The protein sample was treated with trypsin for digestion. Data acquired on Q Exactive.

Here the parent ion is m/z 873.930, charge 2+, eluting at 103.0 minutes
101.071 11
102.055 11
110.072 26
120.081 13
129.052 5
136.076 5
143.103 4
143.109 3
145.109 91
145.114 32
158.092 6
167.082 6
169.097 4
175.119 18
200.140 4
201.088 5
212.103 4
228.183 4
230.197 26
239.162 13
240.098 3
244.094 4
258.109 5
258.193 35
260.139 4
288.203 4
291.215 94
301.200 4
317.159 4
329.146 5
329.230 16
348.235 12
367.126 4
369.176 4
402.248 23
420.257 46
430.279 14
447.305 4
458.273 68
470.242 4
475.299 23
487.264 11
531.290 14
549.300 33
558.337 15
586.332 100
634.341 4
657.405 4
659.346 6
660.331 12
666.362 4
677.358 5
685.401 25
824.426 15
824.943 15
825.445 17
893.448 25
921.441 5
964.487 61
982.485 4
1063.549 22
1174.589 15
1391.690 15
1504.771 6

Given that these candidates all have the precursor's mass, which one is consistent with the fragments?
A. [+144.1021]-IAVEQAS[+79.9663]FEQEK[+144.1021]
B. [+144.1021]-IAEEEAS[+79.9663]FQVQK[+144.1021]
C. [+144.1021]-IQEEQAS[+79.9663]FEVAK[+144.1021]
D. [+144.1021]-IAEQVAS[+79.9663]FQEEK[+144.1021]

Select D ([+144.1021]-IAEQVAS[+79.9663]FQEEK[+144.1021]). Count of matched b and y ions: 7 for A, 4 for B, 2 for C and 10 for D.

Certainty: high
Peak assignments:
* 291.215 = y1
* 420.257 = y2
* 549.300 = y3
* 677.358 = y4
* 824.426 = y5
* 258.193 = b1
* 329.230 = b2
* 458.273 = b3
* 586.332 = b4
* 685.401 = b5
* 402.248 = y2-18
* 531.290 = y3-18
* 659.346 = y4-18
* 660.331 = y4-17
* 893.448 = y6-98
* 964.487 = y7-98
* 1063.549 = y8-98
* 1391.690 = y11-98
* 230.197 = a1
* 430.279 = a3
* 558.337 = a4
* 657.405 = a5
* 824.943 = prec-98^2
* 201.088 = internal AE
* 240.098 = internal EQ-18
* 258.109 = internal EQ
* 329.146 = internal AEQ
* 101.071 = imm Q
* 102.055 = imm E
* 120.081 = imm F
* 145.109 = tag ion
* 825.445 = prec-98^2 isotope